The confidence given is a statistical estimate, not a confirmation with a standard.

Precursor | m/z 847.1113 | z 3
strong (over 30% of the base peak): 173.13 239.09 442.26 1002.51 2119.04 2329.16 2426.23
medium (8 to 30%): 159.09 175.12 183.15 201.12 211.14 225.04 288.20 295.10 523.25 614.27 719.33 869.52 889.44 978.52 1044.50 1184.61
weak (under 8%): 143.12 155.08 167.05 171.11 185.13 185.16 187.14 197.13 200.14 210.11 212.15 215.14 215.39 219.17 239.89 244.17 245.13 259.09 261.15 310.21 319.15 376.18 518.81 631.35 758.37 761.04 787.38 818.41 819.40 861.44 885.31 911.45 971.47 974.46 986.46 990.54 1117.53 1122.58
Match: LPPLPVTPGMEGAGVVIAVGEGVSDR plus a sodium ion in place of a proton (+21.982 Da), site not determined (prob. 0.40) or something else (prob. 0.60)
Fragment ions: 175.12: y_1 | 719.33: y_7 | 818.41: y_8 | 889.44: y_9 | 1002.51: y_10 | 911.45: y_19++ | 2119.04: y_22 | 2329.16: y_24 | 2426.23: y_25 | 211.14: b_2 | 183.15: a_2 | 143.12: internal AV-CO | 155.08: internal PG | 171.11: internal AV | 173.13: internal VT-CO | 185.13: internal IA | 197.13: internal PV | 201.12: internal VT | 310.21: internal LPV

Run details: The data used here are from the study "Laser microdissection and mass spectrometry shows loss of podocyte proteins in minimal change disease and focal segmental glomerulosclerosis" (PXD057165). Taxonomy: Homo sapiens. Conditions of this sample: material: kidney glomeruli (laser-microdissected, FFPE biopsy); clinical group: membranous nephropathy. The peptides result from digestion with trypsin. What were the spectra measured on? Q Exactive.